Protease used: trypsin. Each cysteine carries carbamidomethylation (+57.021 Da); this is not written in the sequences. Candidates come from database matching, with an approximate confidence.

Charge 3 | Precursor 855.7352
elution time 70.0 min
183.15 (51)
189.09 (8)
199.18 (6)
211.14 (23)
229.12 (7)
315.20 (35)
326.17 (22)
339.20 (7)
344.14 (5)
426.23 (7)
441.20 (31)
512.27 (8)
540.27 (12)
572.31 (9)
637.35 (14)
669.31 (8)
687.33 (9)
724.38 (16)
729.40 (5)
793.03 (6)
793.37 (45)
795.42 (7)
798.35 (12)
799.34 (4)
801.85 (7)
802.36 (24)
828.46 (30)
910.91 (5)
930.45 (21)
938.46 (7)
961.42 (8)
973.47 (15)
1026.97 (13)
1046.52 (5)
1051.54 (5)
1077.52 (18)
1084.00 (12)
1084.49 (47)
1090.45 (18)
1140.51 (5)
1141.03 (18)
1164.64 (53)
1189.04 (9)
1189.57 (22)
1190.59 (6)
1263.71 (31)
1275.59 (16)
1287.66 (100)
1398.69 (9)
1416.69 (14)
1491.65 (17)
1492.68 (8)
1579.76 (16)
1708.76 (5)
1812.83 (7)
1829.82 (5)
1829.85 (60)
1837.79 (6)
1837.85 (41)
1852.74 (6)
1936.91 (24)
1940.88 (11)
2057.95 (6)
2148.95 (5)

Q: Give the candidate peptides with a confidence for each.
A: STPLDDVEEYEPLFKDDEQPAK, 99%

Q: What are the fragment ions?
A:
315.20 y3+
572.31 y5+
687.33 y6+
802.36 y7+
930.45 y8+
1077.52 y9+
1190.59 y10+
1287.66 y11+
1416.69 y12+
1579.76 y13+
1837.85 y15+
1936.91 y16+
793.03 y20+++
189.09 b2+
426.23 y4-NH3+
1398.69 y12-H2O+
910.91 y15-NH3++
2148.95 y18-H2O+
326.17 PLD internal
344.14 LDD internal
441.20 PLDD internal
540.27 PLDDV internal
669.31 PLDDVE internal
Probably mixed in: LITTYHVPPAAVVVEPIQSEGGDNHASPAFFR [z=4] - y5+ 637.35, y6+ 724.38, y7+ 795.42, b7+ 828.46, b11+ 1164.64, b12+ 1263.71, y12+ 1275.59, y14+ 1491.65, y17+ 1829.85